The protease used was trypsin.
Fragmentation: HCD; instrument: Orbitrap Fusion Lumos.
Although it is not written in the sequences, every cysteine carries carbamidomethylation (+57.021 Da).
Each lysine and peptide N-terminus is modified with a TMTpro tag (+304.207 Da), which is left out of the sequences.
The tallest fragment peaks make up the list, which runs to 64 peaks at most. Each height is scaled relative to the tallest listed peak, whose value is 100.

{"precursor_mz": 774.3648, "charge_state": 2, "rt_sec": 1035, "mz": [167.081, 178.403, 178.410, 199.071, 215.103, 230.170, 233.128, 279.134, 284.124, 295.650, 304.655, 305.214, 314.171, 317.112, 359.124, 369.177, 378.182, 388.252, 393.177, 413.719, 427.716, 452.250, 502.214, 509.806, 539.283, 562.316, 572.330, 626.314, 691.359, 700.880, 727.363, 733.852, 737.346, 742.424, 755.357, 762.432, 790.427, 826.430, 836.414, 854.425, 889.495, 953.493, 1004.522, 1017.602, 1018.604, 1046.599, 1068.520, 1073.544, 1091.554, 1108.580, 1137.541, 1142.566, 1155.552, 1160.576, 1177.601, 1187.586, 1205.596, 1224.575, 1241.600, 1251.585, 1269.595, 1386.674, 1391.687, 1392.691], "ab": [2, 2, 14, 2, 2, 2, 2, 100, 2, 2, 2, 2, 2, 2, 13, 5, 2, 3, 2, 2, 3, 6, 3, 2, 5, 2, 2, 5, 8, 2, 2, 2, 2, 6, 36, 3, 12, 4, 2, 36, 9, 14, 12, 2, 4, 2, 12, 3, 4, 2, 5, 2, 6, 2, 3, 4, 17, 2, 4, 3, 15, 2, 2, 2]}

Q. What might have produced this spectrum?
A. M[+15.9949]SSEVVDSNPY
Confidence: very high, 99%

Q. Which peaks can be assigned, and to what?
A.
y2	279.134
y3	393.177
b1	452.250
b2	539.283
b3	626.314
b4	755.357
b5	854.425
b6	953.493
b7	1068.520
b8	1155.552
b9	1269.595
b3-CH4SO	562.316
b4-CH4SO	691.359
b4-H2O	737.346
b5-CH4SO	790.427
b5-H2O	836.414
b6-CH4SO	889.495
b7-CH4SO	1004.522
b8-CH4SO	1091.554
b8-H2O	1137.541
b9-CH4SO	1205.596
b9-H2O	1251.585
a4	727.363
a5	826.430
a9	1241.600
internal VD	215.103
internal VVD	314.171
cleaved tag	305.214

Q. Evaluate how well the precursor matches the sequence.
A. m/z (calc) = 774.3646; error = +0.3 ppm.

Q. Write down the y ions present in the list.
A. y2 and y3.

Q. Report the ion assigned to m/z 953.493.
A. The identity of the m/z 953.493 peak is b6: the first 6 residues (MSSEVV), charge 1+.